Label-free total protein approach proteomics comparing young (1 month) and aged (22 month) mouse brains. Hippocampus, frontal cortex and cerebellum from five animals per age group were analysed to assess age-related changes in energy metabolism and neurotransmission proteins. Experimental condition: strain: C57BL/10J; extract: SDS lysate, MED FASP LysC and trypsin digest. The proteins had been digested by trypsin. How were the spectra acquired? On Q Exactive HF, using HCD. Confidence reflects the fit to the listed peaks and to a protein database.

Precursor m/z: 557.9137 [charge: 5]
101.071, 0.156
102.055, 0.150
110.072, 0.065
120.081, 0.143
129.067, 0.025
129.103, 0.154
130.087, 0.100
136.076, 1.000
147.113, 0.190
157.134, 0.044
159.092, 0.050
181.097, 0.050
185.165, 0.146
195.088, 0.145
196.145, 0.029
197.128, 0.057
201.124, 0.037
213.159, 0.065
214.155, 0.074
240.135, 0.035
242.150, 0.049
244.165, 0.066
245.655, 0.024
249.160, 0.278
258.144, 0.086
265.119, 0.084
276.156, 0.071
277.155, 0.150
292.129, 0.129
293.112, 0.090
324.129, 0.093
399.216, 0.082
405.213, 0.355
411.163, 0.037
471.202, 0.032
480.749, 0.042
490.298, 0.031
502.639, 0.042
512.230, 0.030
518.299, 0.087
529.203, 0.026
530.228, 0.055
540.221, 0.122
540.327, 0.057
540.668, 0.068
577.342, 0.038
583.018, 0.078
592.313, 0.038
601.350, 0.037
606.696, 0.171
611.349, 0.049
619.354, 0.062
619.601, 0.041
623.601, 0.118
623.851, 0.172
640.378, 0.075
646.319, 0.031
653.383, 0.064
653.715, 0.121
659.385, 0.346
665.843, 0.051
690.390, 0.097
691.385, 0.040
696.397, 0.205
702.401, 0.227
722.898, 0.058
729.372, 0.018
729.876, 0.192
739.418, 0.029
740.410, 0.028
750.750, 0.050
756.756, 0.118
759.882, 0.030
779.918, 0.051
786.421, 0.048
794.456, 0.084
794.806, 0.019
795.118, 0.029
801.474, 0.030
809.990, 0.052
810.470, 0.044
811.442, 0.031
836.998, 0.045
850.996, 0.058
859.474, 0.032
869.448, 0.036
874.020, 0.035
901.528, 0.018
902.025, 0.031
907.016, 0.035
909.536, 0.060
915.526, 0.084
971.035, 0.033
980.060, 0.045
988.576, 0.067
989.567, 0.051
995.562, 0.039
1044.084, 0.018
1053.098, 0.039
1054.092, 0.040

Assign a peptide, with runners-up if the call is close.
  IYQIYEGTAQIQRLIIAREHIEK	firm

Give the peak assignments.
Imm-Q (101.07), Imm-E (102.06), Imm-H (110.07), y(1)-H2O (129.10), y(1)-NH3 (130.09), Imm-Y (136.08), y(1) (147.11), int(QI-CO) (214.16), int(QI) (242.15), a(2) (249.16), y(2)-H2O (258.14), int(YE-CO) (265.12), y(2) (276.16), b(2) (277.16), int(YQ) (292.13), int(YE) (293.11), b(3) (405.21), y(12)+++ (502.64), b(4) (518.30), y(13)+++ (540.33), y(14)+++ (583.02), y(15)+++ (606.70), y(16)+++ (640.38), y(17)+++ (659.39), y(18)+++ (702.40), y(19)+++ (756.76), y(20)+++ (794.46), y(13)-NH3++ (801.47), y(13)++ (809.99), y(6) (811.44), y(14)++ (874.02), y(15)++ (909.54), y(17)-NH3++ (980.06), y(17)++ (988.58), y(8) (995.56), y(18)-H2O++ (1044.08), y(18)++ (1053.10)

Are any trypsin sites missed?
2 found, after R13 and R18.

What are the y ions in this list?
y1, y2, y6, y8, y12, y13, y14, y15, y16, y17, y18, y19 and y20.

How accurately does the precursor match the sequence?
We calculate m/z 557.9130, so the error is +1.2 ppm.

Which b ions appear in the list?
b2, b3 and b4.